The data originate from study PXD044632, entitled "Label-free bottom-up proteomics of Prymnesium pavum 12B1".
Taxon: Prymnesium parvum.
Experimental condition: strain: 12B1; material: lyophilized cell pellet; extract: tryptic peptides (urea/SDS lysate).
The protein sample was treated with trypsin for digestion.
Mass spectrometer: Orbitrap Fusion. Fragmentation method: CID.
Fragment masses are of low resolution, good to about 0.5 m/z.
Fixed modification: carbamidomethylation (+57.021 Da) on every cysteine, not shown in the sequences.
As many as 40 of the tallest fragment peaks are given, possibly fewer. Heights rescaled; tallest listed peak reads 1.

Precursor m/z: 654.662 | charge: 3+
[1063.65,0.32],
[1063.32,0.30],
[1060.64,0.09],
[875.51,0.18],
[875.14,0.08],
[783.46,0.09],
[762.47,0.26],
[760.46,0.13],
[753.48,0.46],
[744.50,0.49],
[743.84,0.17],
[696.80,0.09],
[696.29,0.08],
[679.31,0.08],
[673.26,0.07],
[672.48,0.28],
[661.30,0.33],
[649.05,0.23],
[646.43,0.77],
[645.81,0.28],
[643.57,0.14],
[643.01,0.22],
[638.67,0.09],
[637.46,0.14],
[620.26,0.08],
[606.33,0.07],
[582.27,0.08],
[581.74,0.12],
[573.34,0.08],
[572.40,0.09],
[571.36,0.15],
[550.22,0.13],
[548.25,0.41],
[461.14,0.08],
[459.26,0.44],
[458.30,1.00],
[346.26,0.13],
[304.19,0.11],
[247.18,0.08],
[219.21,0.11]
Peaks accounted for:
mz,ion
458.30,y4 or b4
672.48,y6
645.81,b12(2+)
649.05,precursor-H2O(3+)
743.84,b14-H2O(2+) or y14-H2O(2+)
571.36,y5
581.74,b10(2+)
696.80,b13(2+)
783.46,y8-NH3
Proposed peptides:
1. KSEIDPFEESGATLPSVR: highly likely, 90%
Modified residues: none | Elemental formula: C85H136N22O31 | Monoisotopic mass: 1960.9742 Da | Bond coverage: 3 of 17 | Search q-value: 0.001 | Neutral mass: 1960.964 Da